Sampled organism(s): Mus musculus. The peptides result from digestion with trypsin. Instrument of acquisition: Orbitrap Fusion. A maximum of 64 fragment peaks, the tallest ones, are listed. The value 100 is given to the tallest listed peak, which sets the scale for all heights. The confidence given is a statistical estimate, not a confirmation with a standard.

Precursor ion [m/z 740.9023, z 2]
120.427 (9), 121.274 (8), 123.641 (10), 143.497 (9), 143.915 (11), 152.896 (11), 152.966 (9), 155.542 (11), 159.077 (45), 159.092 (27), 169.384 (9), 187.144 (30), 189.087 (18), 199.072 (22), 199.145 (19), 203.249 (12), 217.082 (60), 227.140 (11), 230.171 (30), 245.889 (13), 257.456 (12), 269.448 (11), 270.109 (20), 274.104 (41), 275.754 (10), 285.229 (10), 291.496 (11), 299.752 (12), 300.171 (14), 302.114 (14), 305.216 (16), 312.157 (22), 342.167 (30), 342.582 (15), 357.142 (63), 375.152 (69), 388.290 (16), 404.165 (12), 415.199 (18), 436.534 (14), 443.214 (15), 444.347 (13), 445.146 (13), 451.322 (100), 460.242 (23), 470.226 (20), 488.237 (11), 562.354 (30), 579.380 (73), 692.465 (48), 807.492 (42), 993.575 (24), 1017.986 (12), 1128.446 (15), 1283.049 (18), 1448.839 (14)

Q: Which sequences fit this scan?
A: {"SADTLWDIQK[TMTpro]": 0.99}

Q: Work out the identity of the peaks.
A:
451.322,y1
579.380,y2
375.152,b4
357.142,b4-H2O
217.082,int(DT)
692.465,y3
159.077,b2
807.492,y4
274.104,b3
562.354,y2-NH3
159.092,imm(W)
993.575,y5
460.242,a5
199.072,int(DT-H2O)
470.226,b5-H2O
415.199,int(LWD)
189.087,int(DT-CO)
305.216,whole tag
302.114,int(WD)
300.171,int(LW)
488.237,b5